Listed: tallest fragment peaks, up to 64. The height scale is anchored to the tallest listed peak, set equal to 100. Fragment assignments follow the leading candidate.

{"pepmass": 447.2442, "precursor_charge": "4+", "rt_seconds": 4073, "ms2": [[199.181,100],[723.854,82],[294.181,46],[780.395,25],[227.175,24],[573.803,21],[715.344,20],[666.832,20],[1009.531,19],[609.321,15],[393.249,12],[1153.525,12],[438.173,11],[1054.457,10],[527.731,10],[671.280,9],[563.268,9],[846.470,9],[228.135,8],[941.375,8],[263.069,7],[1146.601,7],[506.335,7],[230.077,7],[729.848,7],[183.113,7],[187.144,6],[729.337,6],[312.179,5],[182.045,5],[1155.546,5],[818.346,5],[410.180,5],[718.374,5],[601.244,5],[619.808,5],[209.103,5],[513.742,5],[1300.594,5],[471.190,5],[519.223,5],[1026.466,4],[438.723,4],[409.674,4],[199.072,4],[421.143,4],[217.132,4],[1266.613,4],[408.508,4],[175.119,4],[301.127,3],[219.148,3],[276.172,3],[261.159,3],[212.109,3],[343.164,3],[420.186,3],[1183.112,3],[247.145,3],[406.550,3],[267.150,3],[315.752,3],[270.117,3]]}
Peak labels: 199.181 is a2; 209.103 is internal AH; 219.148 is internal VF-CO; 227.175 is b2; 228.135 is internal IN; 230.077 is internal ND; 247.145 is internal VF; 276.172 is y2-H2O; 294.181 is y2; 301.127 is internal HY; 393.249 is y3; 406.550 is y10+++; 438.173 is internal NDAH; 506.335 is y4; 573.803 is y9++; 609.321 is y10++; 666.832 is y11++; 715.344 is y12-NH3++; 718.374 is y6; 723.854 is y12++; 780.395 is y13++; 846.470 is y7; 1009.531 is y8; 1146.601 is y9
Best hit: IIINDAHYKN[Ammonia-loss]DIVFK
Probability correct: 0.75

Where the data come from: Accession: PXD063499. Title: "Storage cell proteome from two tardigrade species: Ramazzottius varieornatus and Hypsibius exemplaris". The study covers Ramazzottius varieornatus and Hypsibius exemplaris. Experimental condition: material: storage cells; treatment: starved 48 h. Proteins were subjected to digestion with trypsin. The fragmentation method was HCD, and the measurements were made on Orbitrap Exploris 480.